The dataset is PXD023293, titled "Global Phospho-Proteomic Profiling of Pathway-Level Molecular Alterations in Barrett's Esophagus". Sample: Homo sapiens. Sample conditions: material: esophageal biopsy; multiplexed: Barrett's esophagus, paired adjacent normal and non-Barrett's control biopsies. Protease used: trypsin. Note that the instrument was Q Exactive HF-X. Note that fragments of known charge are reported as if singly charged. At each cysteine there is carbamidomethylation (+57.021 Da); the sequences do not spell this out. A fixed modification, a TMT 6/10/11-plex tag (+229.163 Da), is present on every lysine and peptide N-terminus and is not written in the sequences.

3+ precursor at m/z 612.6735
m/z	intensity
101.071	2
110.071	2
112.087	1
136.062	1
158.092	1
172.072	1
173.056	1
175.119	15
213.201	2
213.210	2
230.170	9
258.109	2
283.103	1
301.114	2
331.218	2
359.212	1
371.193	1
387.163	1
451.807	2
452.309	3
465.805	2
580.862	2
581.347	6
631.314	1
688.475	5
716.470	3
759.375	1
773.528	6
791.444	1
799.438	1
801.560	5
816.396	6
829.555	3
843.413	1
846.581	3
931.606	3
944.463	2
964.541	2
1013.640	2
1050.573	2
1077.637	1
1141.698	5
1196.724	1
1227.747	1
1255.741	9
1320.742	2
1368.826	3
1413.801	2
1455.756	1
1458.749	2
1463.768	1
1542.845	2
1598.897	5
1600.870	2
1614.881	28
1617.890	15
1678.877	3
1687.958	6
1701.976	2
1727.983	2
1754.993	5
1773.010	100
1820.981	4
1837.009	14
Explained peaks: 175.119 [y1+ +R], 631.314 [y5+], 759.375 [y6+ +Q], 359.212 [b1+ +E], 716.470 [b2+ +K], 829.555 [b3+ +I], 465.805 [b4++ +T], 1077.637 [b5+ +M[Oxidation]], 158.092 [y1-NH3+], 387.163 [y3-NH3+], 1413.801 [y10-CH4SO+], 1013.640 [b5-CH4SO+], 1141.698 [b6-CH4SO+], 1255.741 [b7-CH4SO+], 1368.826 [b8-CH4SO+], 331.218 [a1+], 688.475 [a2+], 801.560 [a3+], 101.071 [immonium Q], 112.087 [immonium R-NH3], 230.170 [intact tag]
Putative peptide: EKITM[Oxidation]QNLNDR (confidence 75%); alternatively EKLTM[Oxidation]QNLNDR (confidence 15%)
Leucine and isoleucine cannot be told apart here.